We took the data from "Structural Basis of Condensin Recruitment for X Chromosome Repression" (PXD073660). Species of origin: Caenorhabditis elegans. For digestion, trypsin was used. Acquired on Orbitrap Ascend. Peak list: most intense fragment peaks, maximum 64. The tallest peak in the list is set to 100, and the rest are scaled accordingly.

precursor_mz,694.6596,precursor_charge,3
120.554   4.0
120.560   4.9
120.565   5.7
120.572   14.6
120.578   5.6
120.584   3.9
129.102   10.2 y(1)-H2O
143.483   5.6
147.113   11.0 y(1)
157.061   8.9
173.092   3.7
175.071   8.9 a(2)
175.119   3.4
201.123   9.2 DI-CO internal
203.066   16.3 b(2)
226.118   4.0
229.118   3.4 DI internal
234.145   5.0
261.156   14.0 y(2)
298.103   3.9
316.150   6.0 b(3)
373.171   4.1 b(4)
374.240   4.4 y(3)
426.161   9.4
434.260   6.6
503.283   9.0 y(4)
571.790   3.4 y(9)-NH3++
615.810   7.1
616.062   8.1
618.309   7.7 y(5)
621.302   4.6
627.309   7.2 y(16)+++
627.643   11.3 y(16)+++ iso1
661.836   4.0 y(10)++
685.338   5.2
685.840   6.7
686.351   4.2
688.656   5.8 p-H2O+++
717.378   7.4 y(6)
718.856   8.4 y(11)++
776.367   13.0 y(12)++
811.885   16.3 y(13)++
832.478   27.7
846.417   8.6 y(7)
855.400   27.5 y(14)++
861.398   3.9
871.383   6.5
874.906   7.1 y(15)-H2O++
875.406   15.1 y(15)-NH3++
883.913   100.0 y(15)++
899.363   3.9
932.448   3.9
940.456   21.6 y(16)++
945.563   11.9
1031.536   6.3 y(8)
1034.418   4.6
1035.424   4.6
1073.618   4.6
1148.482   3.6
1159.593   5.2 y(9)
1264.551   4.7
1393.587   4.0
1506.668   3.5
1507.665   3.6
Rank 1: SDIGSADNYQK(+57.02)EVDEINK (confidence 0.90)
Modifications: carbamidomethylation on K11
Calculated monoisotopic mass: 2080.9549 Da
Error: +1.0 ppm
Share of listed intensity explained: 63%
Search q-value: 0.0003
Source protein: Mitotic chromosome and X-chromosome-associated protein mix-1 (mix-1, Q09591)
Species: Caenorhabditis elegans